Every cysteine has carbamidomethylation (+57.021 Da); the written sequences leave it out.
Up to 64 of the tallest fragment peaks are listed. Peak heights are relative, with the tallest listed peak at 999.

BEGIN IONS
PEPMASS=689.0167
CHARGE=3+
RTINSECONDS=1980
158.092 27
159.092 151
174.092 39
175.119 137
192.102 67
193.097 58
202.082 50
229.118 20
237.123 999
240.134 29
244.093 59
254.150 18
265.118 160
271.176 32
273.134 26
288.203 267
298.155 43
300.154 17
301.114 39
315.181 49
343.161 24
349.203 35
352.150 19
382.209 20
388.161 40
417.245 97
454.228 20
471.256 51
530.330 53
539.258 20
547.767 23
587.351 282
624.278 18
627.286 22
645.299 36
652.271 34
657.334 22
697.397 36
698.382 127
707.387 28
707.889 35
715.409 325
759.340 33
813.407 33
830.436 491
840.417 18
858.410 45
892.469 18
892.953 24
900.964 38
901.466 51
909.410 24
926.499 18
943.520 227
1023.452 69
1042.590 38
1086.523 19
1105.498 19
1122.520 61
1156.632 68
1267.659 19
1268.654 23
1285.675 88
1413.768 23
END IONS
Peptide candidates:
#1 TYSNWKENVIDQGIEIR [confident, 99%]
Molecular formula: C91H141N25O30
Calculated mass: 2064.0276 Da
Backbone bonds with an ion: 14 of 16
Protein match: Methyl-accepting chemotaxis protein (VSAL_II0170, B6EQF2)
Protein positions: 120-136
Neutral mass: 2064.028 Da
Order taken from the database: T1-Y2, N4-W5
Matched peaks: 175.119 [y1] | 288.203 [y2] | 417.245 [y3] | 530.330 [y4] | 587.351 [y5] | 715.409 [y6] | 830.436 [y7] | 943.520 [y8] | 1042.590 [y9] | 1156.632 [y10] | 1285.675 [y11] | 1413.768 [y12] | 707.387 [y12^2] | 900.964 [y15^2] | 265.118 [b2] | 352.150 [b3] | 652.271 [b5] | 909.410 [b7] | 1023.452 [b8] | 1122.520 [b9] | 158.092 [y1-17] | 271.176 [y2-17] | 697.397 [y6-18] | 698.382 [y6-17] | 349.203 [y6-18^2] | 813.407 [y7-17] | 926.499 [y8-17] | 1267.659 [y11-18] | 1268.654 [y11-17] | 1105.498 [b9-17] | 237.123 [a2] | 624.278 [a5] | 202.082 [internal SN] | 229.118 [internal ID] | 244.093 [internal EN] | 300.154 [internal GIE] | 301.114 [internal DQG] | 315.181 [internal WK] | 343.161 [internal ENV] | 388.161 [internal SNW] | 471.256 [internal KENV] | 159.092 [imm. W] | 707.889 [y12^2 isotope] | 901.466 [y15^2 isotope]

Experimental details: The sample derives from Aliivibrio salmonicida LFI1238. Sample details: strain: LFI1238; medium: minimal medium with 1% beta-chitin as sole carbon source; time: mid-exponential phase. Proteolysis: trypsin. Acquired on Q Exactive with HCD.